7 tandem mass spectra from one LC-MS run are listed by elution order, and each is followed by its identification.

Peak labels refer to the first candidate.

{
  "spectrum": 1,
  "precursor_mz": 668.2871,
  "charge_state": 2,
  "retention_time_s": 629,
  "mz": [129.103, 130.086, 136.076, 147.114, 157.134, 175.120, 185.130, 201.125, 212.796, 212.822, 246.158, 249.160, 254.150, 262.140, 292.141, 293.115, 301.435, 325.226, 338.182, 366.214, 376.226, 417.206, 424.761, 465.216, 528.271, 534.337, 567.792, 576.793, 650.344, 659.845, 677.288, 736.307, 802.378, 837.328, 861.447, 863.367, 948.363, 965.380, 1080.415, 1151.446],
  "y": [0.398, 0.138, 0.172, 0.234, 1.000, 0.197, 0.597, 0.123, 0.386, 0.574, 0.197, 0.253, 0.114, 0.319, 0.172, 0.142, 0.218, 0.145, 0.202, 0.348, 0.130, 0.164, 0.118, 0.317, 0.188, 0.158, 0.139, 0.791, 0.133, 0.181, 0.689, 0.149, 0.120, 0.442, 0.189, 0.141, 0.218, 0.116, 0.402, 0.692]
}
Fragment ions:
mz,ion
147.114,y1 +K
465.216,y4 +SAC[Carbamidomethyl]
837.328,y7 +C[Carbamidomethyl]PD
965.380,y8 +Q
1080.415,y9 +D
1151.446,y10 +A
185.130,b2 +AI
129.103,y1-H2O
130.086,y1-NH3
948.363,y8-NH3
157.134,a2
Proposed sequence: AIADQC[Carbamidomethyl]PDSAC[Carbamidomethyl]K
Est. probability: 0.99

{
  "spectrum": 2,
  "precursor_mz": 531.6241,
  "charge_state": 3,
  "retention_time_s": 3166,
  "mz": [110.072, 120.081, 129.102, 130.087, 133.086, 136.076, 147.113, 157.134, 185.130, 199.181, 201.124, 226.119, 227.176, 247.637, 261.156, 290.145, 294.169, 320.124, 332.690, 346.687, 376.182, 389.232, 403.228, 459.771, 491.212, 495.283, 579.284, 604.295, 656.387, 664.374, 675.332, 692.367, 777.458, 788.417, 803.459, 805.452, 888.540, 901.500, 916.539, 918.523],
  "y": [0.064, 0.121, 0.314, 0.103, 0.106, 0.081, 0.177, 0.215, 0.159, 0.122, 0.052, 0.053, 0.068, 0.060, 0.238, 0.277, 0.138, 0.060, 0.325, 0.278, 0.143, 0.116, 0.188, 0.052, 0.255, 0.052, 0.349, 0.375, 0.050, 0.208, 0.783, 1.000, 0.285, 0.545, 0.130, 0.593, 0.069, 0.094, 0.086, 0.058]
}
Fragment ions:
mz,ion
147.113,y1 +K
261.156,y2 +N
376.182,y3 +D
491.212,y4 +D
604.295,y5 +L
675.332,y6 +A
788.417,y7 +I
901.500,y8 +I
294.169,b2 +RH
579.284,b5 +PMG
290.145,b5^2+
692.367,b6 +L
346.687,b6^2+
805.452,b7 +I
403.228,b7^2+
459.771,b8^2+ +I
129.102,y1-H2O
130.087,y1-NH3
664.374,a6
777.458,a7
157.134,int. IA-CO
185.130,int. IA
199.181,int. LI-CO
227.176,int. LI
110.072,imm H
Proposed sequence: RHPMGLIIALDDNK
Est. probability: 0.99

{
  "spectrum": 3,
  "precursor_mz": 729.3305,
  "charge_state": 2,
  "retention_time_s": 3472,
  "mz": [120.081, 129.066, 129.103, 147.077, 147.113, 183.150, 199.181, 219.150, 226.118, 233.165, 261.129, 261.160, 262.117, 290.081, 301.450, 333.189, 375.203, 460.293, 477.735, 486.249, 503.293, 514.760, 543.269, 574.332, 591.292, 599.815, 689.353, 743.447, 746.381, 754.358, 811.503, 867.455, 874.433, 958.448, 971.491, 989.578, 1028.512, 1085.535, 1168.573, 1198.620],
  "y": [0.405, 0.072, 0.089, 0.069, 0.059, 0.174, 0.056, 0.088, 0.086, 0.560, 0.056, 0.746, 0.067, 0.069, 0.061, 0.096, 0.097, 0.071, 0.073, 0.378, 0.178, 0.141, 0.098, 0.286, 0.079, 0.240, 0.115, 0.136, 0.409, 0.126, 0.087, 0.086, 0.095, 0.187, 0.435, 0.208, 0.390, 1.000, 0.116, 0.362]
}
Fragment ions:
mz,ion
147.113,y1 +K
591.292,y5
754.358,y6 +Y
958.448,y8 +GF
1168.573,y10 +PI
290.081,b2 +EC[Carbamidomethyl]
129.103,y1-H2O
120.081,imm F
Proposed sequence: EC[Carbamidomethyl]PIGFYGLNC[Carbamidomethyl]K
Est. probability: 0.90

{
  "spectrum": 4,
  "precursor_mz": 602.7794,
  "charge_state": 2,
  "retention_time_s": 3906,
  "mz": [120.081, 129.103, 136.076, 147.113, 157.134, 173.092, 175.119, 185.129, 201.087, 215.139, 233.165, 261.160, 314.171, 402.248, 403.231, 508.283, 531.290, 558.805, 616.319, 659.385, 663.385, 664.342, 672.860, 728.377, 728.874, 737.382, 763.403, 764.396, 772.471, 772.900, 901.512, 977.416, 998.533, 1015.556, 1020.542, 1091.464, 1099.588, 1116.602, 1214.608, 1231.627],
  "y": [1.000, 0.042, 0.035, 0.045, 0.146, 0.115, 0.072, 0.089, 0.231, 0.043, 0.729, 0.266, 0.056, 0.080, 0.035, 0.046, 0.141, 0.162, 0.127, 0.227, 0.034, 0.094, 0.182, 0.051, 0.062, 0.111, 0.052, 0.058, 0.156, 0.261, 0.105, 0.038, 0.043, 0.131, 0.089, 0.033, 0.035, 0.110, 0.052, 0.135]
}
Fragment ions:
mz,ion
147.113,y1 +K
977.416,y7
1091.464,y8 +N
129.103,y1-H2O
120.081,imm F
136.076,imm Y
Proposed sequence: INYDEFFEK
Est. probability: 0.90
Likely interfering peptide: FLAELDTNEIKENLR/3 at m/z 602.32, with y1 175.119, b2 261.160, y3 402.248, y4 531.290, y5 659.385, y6 772.471, y7 901.512, y8 1015.556, y9 1116.602, y10 1231.627

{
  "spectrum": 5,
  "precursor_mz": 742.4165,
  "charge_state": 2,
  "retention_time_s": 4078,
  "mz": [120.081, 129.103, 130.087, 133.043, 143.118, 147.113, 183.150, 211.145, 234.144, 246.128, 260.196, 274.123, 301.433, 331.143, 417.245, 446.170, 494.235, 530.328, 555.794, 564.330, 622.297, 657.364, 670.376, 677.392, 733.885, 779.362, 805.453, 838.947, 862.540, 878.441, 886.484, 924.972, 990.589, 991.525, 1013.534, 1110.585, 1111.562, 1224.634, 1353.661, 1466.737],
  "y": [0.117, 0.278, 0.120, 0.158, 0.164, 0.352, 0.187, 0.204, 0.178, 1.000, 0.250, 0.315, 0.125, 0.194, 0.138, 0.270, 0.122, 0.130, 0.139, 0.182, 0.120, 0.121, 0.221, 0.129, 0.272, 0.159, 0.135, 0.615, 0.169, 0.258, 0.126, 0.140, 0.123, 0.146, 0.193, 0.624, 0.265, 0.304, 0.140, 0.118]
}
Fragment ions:
mz,ion
147.113,y1 +K
260.196,y2 +L
862.540,y7
990.589,y8 +Q
564.330,y9^2+ +H
657.364,y11^2+ +AD
494.235,b5
622.297,b6 +Q
1111.562,b10
1224.634,b11 +I
129.103,y1-H2O
130.087,y1-NH3
143.118,a2
120.081,imm F
Proposed sequence: GIADHQLFTQILK
Est. probability: 0.99

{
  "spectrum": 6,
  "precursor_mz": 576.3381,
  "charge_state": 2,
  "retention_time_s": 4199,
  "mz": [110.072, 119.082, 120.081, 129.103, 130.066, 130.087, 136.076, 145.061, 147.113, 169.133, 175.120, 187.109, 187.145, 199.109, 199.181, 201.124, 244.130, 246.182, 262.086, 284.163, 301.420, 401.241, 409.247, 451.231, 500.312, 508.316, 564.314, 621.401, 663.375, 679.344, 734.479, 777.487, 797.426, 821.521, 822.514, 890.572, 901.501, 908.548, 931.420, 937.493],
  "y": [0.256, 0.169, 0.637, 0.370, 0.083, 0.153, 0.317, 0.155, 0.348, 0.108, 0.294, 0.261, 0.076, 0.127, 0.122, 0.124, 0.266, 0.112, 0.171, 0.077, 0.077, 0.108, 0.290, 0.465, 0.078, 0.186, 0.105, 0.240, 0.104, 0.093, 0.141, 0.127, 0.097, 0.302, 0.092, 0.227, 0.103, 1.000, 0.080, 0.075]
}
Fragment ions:
mz,ion
147.113,y1 +K
246.182,y2 +V
409.247,y3 +Y
508.316,y4 +V
621.401,y5 +L
734.479,y6 +L
821.521,y7 +S
908.548,y8 +S
145.061,b2 +SG
244.130,b3 +V
129.103,y1-H2O
130.087,y1-NH3
187.109,int. VS
201.124,int. SL
401.241,int. SSLL
136.076,imm Y
Proposed sequence: SGVSSLLVYVK
Est. probability: 0.99

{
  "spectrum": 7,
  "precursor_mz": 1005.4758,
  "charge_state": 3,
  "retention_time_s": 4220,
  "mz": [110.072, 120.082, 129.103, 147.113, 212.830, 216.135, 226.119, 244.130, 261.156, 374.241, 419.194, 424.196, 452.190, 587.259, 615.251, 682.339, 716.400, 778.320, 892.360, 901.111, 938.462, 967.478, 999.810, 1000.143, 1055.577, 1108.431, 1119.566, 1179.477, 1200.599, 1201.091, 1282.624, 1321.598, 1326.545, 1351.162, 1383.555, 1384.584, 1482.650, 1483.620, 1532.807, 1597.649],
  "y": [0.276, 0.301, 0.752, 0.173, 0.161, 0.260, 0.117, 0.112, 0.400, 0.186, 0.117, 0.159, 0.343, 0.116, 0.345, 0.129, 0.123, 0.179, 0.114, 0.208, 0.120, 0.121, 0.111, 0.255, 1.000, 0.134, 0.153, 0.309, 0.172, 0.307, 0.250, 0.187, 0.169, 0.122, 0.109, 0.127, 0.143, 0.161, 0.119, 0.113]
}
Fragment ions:
mz,ion
147.113,y1 +K
261.156,y2 +N
374.241,y3 +I
716.400,y7
1055.577,y10 +PEI
1532.807,y14
1200.599,y22^2+
452.190,b4
615.251,b5 +Y
778.320,b6 +Y
892.360,b7 +N
1108.431,b9 +SE
1179.477,b10 +A
1326.545,b11 +F
1383.555,b12 +G
1482.650,b13 +V
1597.649,b14 +D
129.103,y1-H2O
244.130,y2-NH3
424.196,a4
587.259,a5
999.810,parent-NH3^3+
216.135,int. SK
419.194,int. FGVD
110.072,imm H
120.082,imm F
1000.143,parent-NH3^3+ isotope
1201.091,y22^2+ isotope
Proposed sequence: DAQHYYNSEAFGVDFSKPEIAAAEINK
Est. probability: 0.99

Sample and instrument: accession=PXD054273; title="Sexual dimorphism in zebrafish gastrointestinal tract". Sample organism: Danio rerio. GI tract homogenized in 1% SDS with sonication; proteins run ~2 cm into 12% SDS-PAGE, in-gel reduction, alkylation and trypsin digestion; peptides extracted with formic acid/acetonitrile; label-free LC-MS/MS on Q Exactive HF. Sample conditions: material: gastrointestinal tract. Digestion: trypsin. Fragmentation was carried out by HCD, with Q Exactive HF as the instrument.